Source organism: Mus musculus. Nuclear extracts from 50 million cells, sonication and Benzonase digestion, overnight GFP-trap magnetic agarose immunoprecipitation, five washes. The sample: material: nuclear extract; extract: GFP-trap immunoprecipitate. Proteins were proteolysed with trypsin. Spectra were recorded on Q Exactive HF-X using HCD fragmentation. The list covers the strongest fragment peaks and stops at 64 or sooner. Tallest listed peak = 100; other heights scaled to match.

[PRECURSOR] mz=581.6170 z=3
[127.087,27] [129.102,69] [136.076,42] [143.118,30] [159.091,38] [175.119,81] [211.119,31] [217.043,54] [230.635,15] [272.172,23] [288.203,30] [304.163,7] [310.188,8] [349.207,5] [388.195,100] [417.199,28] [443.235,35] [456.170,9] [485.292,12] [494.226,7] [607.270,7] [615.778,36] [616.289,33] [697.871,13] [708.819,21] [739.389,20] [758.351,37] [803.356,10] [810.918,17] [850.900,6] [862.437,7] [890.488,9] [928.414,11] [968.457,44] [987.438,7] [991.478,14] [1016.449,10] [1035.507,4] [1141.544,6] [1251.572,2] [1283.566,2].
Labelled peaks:
- 159.091: Imm-W
- 175.119: y1
- 211.119: b2-17
- 230.635: y3^2+
- 304.163: y2
- 310.188: b3-17
- 388.195: y5^2+
- 443.235: y3-17
- 456.170: internal PEND
- 607.270: y9-17^2+
- 615.778: y9^2+
- 708.819: y10^2+
- 739.389: b6
- 758.351: y11^2+
- 968.457: b8
First choice: ARVWPENDWERER
ID confidence: 99%
Other candidates: none
Theoretical neutral mass: 1741.8285 Da | Error: +0.4 ppm | Matched intensity: 50% | From protein: U11/U12 small nuclear ribonucleoprotein 35 kDa protein (Snrnp35, Q9D384) | Precursor neutral mass: 1741.829 Da | Residues whose order the peaks leave open: A1-R2, P5-E6, N7-D8, W9-E10